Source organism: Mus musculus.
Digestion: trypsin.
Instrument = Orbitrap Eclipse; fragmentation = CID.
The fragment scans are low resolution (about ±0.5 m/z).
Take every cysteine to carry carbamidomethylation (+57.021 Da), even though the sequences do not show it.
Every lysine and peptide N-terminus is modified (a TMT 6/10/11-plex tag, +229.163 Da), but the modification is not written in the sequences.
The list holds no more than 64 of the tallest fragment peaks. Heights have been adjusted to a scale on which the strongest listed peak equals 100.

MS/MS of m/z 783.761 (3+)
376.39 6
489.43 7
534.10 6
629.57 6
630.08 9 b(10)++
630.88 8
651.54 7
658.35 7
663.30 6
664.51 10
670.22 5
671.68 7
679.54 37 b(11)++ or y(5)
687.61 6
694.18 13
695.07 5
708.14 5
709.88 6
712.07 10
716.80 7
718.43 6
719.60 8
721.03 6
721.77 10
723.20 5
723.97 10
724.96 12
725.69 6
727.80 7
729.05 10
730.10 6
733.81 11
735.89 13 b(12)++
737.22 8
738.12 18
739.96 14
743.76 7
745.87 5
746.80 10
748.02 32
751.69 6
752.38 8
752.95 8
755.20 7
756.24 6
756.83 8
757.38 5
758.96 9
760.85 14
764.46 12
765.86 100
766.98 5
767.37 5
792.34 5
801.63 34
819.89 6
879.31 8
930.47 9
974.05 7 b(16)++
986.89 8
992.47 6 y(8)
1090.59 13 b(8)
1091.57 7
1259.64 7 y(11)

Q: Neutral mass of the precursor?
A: It comes to 2348.261 Da, via (m/z − 1.00728) × 3.

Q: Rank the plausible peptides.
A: {"FGM(+15.99)LPLGEPAVLISEFLDR": "99%"}

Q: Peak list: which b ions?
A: b8, b10, b12 and b16.